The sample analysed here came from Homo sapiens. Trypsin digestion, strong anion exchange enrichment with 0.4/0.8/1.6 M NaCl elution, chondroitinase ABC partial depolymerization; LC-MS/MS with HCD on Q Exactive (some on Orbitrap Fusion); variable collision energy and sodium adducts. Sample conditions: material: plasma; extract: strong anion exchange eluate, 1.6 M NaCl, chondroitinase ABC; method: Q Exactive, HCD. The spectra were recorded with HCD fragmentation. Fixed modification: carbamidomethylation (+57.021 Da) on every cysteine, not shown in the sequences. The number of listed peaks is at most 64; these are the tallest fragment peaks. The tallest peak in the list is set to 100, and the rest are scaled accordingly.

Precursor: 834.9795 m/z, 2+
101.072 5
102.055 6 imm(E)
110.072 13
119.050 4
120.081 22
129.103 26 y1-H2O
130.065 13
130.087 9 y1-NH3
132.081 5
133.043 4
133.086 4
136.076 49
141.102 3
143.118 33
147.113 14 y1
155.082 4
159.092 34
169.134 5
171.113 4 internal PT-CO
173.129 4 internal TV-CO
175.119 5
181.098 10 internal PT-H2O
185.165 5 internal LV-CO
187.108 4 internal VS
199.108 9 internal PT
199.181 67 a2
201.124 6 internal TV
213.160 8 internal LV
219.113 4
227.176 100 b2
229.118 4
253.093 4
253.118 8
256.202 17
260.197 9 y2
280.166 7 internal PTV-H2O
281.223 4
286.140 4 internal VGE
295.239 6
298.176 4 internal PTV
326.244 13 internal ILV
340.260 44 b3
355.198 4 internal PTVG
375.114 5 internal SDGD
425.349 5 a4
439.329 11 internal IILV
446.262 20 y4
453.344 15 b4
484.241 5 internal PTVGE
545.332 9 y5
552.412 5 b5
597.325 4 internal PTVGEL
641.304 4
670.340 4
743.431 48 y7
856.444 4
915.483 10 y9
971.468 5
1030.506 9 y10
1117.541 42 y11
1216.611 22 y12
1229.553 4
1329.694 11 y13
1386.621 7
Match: LIILVSDGDPTVGELK [firm]
Calculated mass: 1667.9346 Da; Share of listed intensity explained: 67%; Bond coverage: 11 of 15; Protein: Inter-alpha-trypsin inhibitor heavy chain H2 (ITIH2, P19823); Species: Homo sapiens; Measured neutral mass: 1667.944 Da; Stretches of unproven order: G8-D9, P10-T11, G13-E14